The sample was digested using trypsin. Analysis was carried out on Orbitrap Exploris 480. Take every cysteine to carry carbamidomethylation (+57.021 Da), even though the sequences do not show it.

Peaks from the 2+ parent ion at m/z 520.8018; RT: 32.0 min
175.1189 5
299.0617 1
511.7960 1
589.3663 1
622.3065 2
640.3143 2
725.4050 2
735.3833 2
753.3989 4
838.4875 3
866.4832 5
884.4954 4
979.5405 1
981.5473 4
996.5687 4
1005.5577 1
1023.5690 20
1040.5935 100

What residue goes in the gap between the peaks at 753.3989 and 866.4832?
The interval measures 113.0843 and matches leucine or isoleucine (L/I), residue mass 113.0841.

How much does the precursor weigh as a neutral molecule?
From (m/z − 1.00728) × 2 we get 1039.589 Da.

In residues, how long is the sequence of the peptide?
Residues: 9.

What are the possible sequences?
  RGTHSTLLR, high

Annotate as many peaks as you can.
mz,ion
175.1189,y_1
589.3663,y_5
884.4954,y_8
640.3143,b_6
753.3989,b_7
866.4832,b_8
622.3065,b_6-H2O
735.3833,b_7-H2O
725.4050,a_7
838.4875,a_8
511.7960,prec-H2O²⁺
1040.5935,prec

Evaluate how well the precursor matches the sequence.
The calculated m/z comes out at 520.8016, for an error of +0.4 ppm.

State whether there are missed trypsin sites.
The missed-cleavage count is 1, with no cut after R1.